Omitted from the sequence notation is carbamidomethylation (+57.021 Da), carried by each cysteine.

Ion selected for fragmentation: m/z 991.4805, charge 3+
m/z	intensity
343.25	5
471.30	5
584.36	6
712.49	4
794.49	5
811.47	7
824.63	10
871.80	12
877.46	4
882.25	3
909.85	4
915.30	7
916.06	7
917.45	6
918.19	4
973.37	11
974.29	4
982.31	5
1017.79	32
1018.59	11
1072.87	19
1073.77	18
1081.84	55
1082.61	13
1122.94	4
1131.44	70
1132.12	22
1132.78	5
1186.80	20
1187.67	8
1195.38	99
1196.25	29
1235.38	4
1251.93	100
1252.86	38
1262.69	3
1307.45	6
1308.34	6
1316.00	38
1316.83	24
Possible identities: {"NDLQLQVQAEADSLADAEERCDQLIK": 0.90}
Modifications: only the fixed ones
Elemental formula: C122H202N36O48S
Share of listed intensity explained: 67%
Cleavages seen: 9 of 25
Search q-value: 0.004
Identified fragments: b3 at 343.25, b4 at 471.30, b5 at 584.36, b6 at 712.49, b7-17 at 794.49, b7 at 811.47, y14^2 at 824.63, y23-18^3 or y23-17^3 at 871.80, y15^2 at 882.25, y16^2 at 917.45, y17-18^2 or y17-17^2 at 973.37, y18^2 at 1017.79, y19-18^2 or y19-17^2 at 1072.87, y19^2 at 1081.84, y20^2 at 1131.44, y21^2 at 1195.38, y22^2 at 1251.93, y23^2 at 1316.00

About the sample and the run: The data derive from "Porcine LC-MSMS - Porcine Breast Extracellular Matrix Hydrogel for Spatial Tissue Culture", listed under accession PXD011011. Species of origin: Sus scrofa domesticus. Proteomic characterisation of the extracellular matrix extracted from decellularised porcine breast fatty tissue, used to make hydrogels and porous scaffolds for spatial culture of human breast cells. Decellularisation with detergents (conventional method versus a modified method) was followed by protein extraction with a urea/thiourea gradient and LC-MS/MS identification. Experimental condition: material: decellularized breast fatty tissue extracellular matrix. Digestion enzyme: trypsin. The instrument was LTQ Orbitrap Elite. Fragment tolerance: 0.5 m/z.